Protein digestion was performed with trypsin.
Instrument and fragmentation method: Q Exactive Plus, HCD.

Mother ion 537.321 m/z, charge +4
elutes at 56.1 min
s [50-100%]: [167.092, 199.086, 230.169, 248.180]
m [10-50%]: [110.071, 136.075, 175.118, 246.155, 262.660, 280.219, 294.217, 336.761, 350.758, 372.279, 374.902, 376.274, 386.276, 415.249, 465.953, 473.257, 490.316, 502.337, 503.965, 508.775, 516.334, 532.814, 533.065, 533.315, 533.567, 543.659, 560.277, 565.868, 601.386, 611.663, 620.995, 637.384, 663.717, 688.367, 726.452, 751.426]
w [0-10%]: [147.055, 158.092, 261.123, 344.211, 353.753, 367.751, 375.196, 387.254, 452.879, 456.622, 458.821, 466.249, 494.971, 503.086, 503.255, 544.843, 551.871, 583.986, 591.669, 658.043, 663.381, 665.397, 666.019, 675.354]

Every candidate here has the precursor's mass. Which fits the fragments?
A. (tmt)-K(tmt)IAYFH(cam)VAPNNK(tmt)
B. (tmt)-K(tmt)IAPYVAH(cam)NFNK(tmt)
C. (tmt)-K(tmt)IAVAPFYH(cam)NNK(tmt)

B, i.e. (tmt)-K(tmt)IAPYVAH(cam)NFNK(tmt).

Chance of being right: 90%
Peaks accounted for:
m/z 110.071: Imm-H
m/z 136.075: Imm-Y
m/z 230.169: intact tag
m/z 294.217: b1^2+
m/z 350.758: b2^2+
m/z 376.274: y1
m/z 386.276: b3^2+
m/z 465.953: b8^3+
m/z 473.257: y5^2+
m/z 490.316: y2
m/z 503.965: b9^3+
m/z 508.775: y6^2+
m/z 516.334: b5^2+
m/z 532.814: p-H2O^4+
m/z 533.065: p-NH3^4+
m/z 533.315: p-NH3^4+ isotope
m/z 533.567: p-NH3^4+ 2nd isotope
m/z 565.868: b6^2+
m/z 601.386: b7^2+
m/z 637.384: y3
m/z 688.367: y9^2+
m/z 751.426: y4